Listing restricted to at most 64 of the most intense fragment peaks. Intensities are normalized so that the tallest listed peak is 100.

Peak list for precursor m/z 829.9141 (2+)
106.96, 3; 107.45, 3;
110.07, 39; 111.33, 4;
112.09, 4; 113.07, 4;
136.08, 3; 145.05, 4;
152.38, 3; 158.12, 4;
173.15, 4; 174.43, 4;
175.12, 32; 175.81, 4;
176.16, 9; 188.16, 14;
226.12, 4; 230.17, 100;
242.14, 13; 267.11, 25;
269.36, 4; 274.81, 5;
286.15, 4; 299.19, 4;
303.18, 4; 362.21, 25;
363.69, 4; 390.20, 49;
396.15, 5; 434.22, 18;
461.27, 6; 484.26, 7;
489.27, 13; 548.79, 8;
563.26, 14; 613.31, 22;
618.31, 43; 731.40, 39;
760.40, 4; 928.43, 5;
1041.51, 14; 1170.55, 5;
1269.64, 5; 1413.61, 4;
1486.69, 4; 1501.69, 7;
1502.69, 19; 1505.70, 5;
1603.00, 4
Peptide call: (tmt)-C(cam)VELVHEEMQR
Probability correct: 0.99
Modified residues: a TMT 6/10/11-plex tag on the N-terminus and carbamidomethylation on C1
Molecular formula: C66[13C]4H116N19[15N]O22S2
Calculated monoisotopic mass: 1657.8119 Da
Share of listed intensity explained: 76%
Protein match: Dynamin-1-like protein (Dnm1l, Q8K1M6)
Protein positions: 431-441
Protein's organism: Mus musculus
Peak labels: 175.12 [y1 +R], 303.18 [y2 +Q], 434.22 [y3 +M], 563.26 [y4 +E], 928.43 [y7 +VHE], 1041.51 [y8 +L], 1170.55 [y9 +E], 390.20 [b1 +(tmt)-C(cam)], 489.27 [b2 +V], 618.31 [b3 +E], 731.40 [b4 +L], 484.26 [b6^2+ +VH], 548.79 [b7^2+ +E], 613.31 [b8^2+ +E], 286.15 [y2-NH3], 362.21 [a1], 461.27 [a2], 267.11 [int(HE)], 396.15 [int(HEE)], 110.07 [H immonium], 112.09 [R-NH3 immonium], 230.17 [tag ion]

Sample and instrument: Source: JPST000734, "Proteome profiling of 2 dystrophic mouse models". The sample was taken from Mus musculus. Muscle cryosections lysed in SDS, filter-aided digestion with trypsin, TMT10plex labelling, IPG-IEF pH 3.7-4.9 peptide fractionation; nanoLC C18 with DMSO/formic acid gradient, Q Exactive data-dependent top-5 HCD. Recorded for this sample: strain: C57BL/6 background; material: tibialis anterior muscle; health: mixed: healthy and Duchenne muscular dystrophy models; time: 16 weeks of age; multiplexed genotypes: wild type, mdx, mdx52 (3 mice each); fraction: IEF fraction 62. Proteins were cut into peptides with trypsin. The fragmentation method was HCD, and the measurements were made on Q Exactive.